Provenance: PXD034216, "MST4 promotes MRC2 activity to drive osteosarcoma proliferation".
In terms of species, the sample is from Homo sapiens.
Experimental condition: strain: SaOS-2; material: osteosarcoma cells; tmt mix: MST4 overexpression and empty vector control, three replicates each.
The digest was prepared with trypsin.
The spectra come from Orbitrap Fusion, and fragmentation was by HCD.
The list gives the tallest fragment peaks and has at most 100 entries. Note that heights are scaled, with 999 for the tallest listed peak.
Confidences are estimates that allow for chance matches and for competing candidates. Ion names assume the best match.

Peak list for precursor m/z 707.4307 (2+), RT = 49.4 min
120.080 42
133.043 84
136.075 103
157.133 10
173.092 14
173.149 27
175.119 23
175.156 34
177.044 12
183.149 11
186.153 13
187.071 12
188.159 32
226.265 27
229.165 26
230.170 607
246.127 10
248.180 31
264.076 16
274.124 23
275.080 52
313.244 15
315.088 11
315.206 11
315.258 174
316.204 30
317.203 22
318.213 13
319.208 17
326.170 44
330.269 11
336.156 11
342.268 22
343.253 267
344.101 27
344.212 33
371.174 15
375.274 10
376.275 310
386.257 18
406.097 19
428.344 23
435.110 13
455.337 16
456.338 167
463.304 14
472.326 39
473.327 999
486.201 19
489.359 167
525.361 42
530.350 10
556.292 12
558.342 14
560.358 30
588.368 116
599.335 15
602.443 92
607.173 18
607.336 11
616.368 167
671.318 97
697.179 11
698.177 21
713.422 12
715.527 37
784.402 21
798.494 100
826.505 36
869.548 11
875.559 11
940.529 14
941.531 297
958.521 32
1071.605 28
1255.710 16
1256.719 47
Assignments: Imm-C(cam) (133.043) | whole tag (230.170) | LC(+57.02)-CO internal (246.127) | LC(+57.02) internal (274.124) | a1 (315.258) | PLD internal (326.170) | b1 (343.253) | LC(+57.02)P internal (371.174) | y1 (376.275) | a2 (428.344) | b2 (456.338) | y2 (473.327) | C(+57.02)PLD internal (486.201) | a3 (588.368) | b3 (616.368) | b4 (713.422) | y5 (798.494) | b5 (826.505) | b6 (941.531) | y6 (958.521) | y7 (1071.605)
Interpretation: (+229.16)-ILC(+57.02)PLDPK(+229.16) (high, 99%)
Mods: a TMT 6/10/11-plex tag on the N-terminus, carbamidomethylation on C3 and a TMT 6/10/11-plex tag on K8
Elemental formula: C59[13C]8H114N12[15N]2O16S
Bond coverage: 7 of 7
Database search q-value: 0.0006
Organism: Homo sapiens
Measured neutral mass: 1412.847 Da